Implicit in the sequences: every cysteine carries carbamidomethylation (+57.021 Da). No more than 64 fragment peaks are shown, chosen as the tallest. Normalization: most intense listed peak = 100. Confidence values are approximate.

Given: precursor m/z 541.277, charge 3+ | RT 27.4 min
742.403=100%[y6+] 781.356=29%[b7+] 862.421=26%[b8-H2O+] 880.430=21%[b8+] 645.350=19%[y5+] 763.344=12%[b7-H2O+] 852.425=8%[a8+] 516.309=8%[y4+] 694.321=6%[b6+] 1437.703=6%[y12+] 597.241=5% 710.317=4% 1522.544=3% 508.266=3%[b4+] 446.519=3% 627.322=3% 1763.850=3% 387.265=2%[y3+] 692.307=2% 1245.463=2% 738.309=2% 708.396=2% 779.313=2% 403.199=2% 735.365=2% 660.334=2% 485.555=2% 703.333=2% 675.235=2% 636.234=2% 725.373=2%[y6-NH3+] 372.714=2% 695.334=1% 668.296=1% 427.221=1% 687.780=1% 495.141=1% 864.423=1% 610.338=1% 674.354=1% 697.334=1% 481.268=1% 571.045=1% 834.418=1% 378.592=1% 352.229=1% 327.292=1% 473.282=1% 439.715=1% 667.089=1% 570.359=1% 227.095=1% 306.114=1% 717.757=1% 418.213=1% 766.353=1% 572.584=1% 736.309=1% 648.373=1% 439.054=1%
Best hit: AIWHGESVPEEVLR
How sure: secure
Modifications: none | Elemental formula: C73H112N20O22 | Calculated monoisotopic mass: 1620.8260 Da | Matched intensity: 75% | Source protein: Uncharacterized protein (PDIGIT_LOCUS3783, A0A9W4XGE8) | Location: 919-932 | Measured neutral mass: 1620.809 Da | Cleavage: one end was not made by the enzyme | Stretches of unproven order: A1-I2, W3-H4, G5-E6, V12-R14

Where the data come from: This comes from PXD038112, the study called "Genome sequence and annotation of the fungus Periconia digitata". The sample material stems from Periconia digitata. Recorded for this sample: strain: Y3 (CNCM I-4278); material: mycelium. Peptides were generated by digestion with trypsin. The instrument was timsTOF Pro.